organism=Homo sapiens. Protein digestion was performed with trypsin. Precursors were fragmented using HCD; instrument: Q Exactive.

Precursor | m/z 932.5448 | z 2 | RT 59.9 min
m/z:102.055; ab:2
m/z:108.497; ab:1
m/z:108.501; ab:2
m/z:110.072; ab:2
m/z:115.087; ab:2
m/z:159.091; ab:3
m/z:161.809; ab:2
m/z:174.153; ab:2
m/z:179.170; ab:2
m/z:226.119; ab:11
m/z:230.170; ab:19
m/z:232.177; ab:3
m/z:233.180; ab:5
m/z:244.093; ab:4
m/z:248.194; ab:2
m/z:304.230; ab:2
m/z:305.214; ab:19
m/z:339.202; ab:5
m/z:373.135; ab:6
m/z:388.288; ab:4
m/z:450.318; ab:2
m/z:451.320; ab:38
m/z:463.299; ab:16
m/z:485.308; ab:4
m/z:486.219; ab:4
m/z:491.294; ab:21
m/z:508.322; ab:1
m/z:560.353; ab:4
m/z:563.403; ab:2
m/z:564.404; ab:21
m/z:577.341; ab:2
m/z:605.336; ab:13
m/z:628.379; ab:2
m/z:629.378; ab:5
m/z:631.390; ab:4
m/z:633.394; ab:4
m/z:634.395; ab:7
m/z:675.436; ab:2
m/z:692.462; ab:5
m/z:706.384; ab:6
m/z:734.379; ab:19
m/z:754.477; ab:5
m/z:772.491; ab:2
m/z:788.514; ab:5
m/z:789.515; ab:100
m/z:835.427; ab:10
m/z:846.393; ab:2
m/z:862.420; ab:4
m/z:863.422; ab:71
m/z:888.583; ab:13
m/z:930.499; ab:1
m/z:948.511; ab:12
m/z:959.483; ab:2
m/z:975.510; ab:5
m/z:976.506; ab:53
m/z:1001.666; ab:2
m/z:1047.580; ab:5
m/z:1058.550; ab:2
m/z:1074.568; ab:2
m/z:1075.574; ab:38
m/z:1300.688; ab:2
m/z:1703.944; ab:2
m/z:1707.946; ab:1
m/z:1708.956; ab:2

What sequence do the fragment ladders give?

Precursor m/z 932.5448, charge 2+, neutral mass 1863.075 Da.

y series (read from the C-terminus; start 19.018, water plus a proton):
y1 451.320: +432.302 = K(+304.21)
y2 564.404: +113.084 = L/I
y3 692.462: +128.058 = Q
y4 789.515: +97.053 = P
y5 888.583: +99.068 = V
y6 1001.666: +113.083 = L/I
Step from the last y ion to MH+: 862.42 = a stretch that the mass alone does not identify

b ions read from the N-terminal end; the starting point is a proton (1.007):
b1 491.294: +490.287 = W with the terminal +304.21
b2 605.336: +114.042 = N
b3 734.379: +129.043 = E
b4 863.422: +129.043 = E
b5 976.506: +113.084 = L/I
b6 1075.574: +99.068 = V
b8 1300.688: +225.114 = a mass that would fit P + Q
Mass difference, last b ion to MH+ minus H2O: 545.38 = a mass that would fit K(+304.21) + L/I

Matched to (tmtpro)-WNEEIVPQIK(tmtpro), 1863.075 Da calc. Note that the steps do not separate L from I.

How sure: 0.99
Explained peaks: 102.055 [immonium E], 159.091 [immonium W], 226.119 [internal PQ], 244.093 [internal NE], 305.214 [cleaved tag], 339.202 [internal PQI], 373.135 [internal NEE], 451.320 [y(1)], 463.299 [a(1)], 486.219 [internal NEEI], 491.294 [b(1)], 564.404 [y(2)], 577.341 [a(2)], 605.336 [b(2)], 675.436 [y(3)-NH3], 692.462 [y(3)], 706.384 [a(3)], 734.379 [b(3)], 772.491 [y(4)-NH3], 789.515 [y(4)], 835.427 [a(4)], 846.393 [b(4)-NH3], 863.422 [b(4)], 888.583 [y(5)], 948.511 [a(5)], 959.483 [b(5)-NH3], 976.506 [b(5)], 1001.666 [y(6)], 1047.580 [a(6)], 1058.550 [b(6)-NH3], 1075.574 [b(6)], 1300.688 [b(8)]